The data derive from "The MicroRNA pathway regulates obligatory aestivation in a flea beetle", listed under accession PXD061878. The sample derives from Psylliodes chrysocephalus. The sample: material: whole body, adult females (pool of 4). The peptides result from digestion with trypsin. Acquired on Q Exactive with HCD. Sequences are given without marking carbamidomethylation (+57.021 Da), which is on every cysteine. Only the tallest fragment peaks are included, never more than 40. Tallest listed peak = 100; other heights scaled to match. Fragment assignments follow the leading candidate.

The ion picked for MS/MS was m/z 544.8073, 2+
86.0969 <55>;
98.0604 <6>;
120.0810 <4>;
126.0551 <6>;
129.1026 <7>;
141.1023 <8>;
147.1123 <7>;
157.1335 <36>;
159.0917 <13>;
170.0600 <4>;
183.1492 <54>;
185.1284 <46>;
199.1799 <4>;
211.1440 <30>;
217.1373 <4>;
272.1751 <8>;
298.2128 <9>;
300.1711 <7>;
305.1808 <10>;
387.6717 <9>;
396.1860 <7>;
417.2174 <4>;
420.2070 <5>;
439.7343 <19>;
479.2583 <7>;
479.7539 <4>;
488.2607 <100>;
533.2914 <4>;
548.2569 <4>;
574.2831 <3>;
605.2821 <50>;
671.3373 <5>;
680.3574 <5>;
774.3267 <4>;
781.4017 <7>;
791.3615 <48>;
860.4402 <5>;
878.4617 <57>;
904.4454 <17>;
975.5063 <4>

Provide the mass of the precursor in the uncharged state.
Computed: 1087.600 Da. Method: (m/z − 1.00728) × 2.

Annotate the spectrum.
y1 +K 147.1123
y3 +AS 305.1808
y4 +D 420.2070
y5 +I 533.2914
y6 +F 680.3574
y7 +T 781.4017
y8 +P 878.4617
y8(2+) 439.7343
y9 +P 975.5063
y9(2+) 488.2607
b2 +LP 211.1440
y1-H2O 129.1026
y8-H2O 860.4402
y9-H2O(2+) 479.2583
y9-NH3(2+) 479.7539
a2 183.1492
int(PTFID) 574.2831
int(PPTFID) 671.3373
immonium L/I 86.0969
immonium F 120.0810

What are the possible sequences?
  LPPTFIDASK (prob. 90%)
Looks chimeric with: AIIWGMQNR (2+, m/z 544.79): b2 185.1284, b3 298.2128, y3 417.2174, y4 548.2569, y5 605.2821, y6 791.3615, y7 904.4454